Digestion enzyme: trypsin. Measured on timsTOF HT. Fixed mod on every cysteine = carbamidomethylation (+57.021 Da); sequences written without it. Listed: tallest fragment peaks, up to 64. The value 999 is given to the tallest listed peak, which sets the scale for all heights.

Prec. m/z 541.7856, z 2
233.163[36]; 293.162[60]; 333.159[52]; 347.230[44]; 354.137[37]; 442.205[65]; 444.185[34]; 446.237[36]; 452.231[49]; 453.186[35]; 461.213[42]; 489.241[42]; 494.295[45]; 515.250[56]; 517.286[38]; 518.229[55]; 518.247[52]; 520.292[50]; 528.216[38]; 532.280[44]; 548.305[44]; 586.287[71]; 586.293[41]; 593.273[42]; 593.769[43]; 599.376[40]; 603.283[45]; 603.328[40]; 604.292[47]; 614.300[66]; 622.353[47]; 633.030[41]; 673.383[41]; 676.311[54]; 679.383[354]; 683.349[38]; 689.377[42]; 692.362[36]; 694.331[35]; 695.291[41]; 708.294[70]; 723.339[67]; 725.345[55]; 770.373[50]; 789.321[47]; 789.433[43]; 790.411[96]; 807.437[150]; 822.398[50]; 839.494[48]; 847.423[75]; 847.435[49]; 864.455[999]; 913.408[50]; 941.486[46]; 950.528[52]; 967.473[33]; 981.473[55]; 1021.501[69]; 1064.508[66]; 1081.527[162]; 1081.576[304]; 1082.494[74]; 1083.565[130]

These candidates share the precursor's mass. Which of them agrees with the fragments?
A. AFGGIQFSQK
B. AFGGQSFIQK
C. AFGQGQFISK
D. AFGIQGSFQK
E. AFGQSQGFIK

C, peptide AFGQGQFISK. How many b and y ions does each candidate match? 4 for A, 5 for B, 7 for C, 3 for D and 4 for E.

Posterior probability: 0.99
Peaks accounted for: 347.230 (y3); 444.185 (b5-NH3); 446.237 (GQFI internal); 461.213 (b5); 494.295 (y4); 622.353 (y5); 679.383 (y6); 789.433 (y7-H2O); 790.411 (y7-NH3); 807.437 (y7); 847.435 (y8-NH3); 864.455 (y8)